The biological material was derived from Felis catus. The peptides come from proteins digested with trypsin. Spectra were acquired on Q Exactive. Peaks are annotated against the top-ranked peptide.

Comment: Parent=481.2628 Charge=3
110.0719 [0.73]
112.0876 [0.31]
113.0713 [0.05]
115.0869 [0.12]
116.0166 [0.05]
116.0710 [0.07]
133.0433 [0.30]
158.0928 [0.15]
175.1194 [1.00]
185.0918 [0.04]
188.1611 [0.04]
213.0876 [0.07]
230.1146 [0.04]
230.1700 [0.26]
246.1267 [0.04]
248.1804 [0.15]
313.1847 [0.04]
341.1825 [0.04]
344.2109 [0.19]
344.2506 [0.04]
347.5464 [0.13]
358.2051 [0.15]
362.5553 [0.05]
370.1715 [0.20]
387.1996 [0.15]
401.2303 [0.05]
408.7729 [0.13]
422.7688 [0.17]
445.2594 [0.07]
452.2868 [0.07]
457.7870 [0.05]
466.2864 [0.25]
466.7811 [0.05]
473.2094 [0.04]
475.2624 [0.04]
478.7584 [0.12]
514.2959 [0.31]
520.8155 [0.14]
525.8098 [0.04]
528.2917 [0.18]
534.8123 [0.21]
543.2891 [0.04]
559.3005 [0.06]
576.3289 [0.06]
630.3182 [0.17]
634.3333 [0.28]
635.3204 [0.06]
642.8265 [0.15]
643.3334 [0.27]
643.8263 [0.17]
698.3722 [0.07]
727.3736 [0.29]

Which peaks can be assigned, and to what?
* 112.0876 = imm. R-NH3
* 158.0928 = y1-NH3
* 175.1194 = y1
* 230.1700 = tag ion
* 341.1825 = internal PSGV
* 344.2109 = b1
* 358.2051 = b4^2
* 370.1715 = y3-NH3
* 387.1996 = y3
* 445.2594 = b2
* 475.2624 = p-H2O^3
* 478.7584 = b7^2
* 528.2917 = b8^2
* 543.2891 = y5
* 559.3005 = b3
* 630.3182 = y6
* 634.3333 = b10^2
* 698.3722 = b4-NH3
* 727.3736 = y7

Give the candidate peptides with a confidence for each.
(tmt)-NTNRPSGVPDR (99%)

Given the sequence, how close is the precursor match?
Error in ppm: +2.0 (calculated m/z 481.2618).

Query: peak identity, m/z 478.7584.
m/z 478.7584: b7^2, the first 7 residues (NTNRPSG), charge 2+.

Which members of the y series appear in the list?
y1, y3, y5, y6 and y7.

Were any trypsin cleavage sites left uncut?
None were missed.